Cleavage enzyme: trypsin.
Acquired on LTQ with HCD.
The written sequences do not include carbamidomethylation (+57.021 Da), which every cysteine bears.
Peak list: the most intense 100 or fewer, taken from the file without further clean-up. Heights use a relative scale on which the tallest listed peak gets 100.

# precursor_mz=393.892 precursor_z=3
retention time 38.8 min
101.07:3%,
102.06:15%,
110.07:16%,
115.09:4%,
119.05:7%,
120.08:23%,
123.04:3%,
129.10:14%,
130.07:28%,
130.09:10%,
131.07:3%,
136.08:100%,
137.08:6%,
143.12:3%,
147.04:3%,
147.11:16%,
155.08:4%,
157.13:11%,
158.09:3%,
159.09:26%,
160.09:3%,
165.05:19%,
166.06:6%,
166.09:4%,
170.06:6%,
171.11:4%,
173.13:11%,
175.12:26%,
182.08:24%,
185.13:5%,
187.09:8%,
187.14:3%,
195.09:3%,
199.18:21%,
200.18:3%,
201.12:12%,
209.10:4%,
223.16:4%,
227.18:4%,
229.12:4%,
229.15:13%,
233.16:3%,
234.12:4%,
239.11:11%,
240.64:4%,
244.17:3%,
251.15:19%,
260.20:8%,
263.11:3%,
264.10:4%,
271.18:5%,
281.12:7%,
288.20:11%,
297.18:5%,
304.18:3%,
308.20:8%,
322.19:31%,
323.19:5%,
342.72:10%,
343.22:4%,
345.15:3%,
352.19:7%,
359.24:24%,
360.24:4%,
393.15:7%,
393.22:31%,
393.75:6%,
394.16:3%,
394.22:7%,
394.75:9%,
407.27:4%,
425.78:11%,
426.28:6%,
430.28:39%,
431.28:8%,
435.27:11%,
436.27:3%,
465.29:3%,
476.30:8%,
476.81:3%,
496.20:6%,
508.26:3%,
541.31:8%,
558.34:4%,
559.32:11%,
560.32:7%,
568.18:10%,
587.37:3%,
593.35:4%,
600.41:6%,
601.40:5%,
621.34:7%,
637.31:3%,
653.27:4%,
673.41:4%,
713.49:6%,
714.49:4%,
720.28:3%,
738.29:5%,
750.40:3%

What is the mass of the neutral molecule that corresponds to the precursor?
The neutral mass is 1178.654 Da, from (m/z − 1.00728) × 3.

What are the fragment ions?
y1 +R	175.12
y2 +L	288.20
y3 +A	359.24
y4 +A	430.28
y5 +E	559.32
b2 +LH	251.15
b3 +A	322.19
b4 +I	435.27
b5 +W	621.34
b6 +E	750.40
y1-NH3	158.09
y2-NH3	271.18
y5-H2O	541.31
b3-H2O	304.18
a2	223.16
a4	407.27
internal HAIW	508.26
imm E	102.06
imm H	110.07
imm W	159.09
imm W isotope	160.09
b3 isotope	323.19
y3 isotope	360.24
y4 isotope	431.28
b4 isotope	436.27

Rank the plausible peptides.
LHAIWEAALR (99%)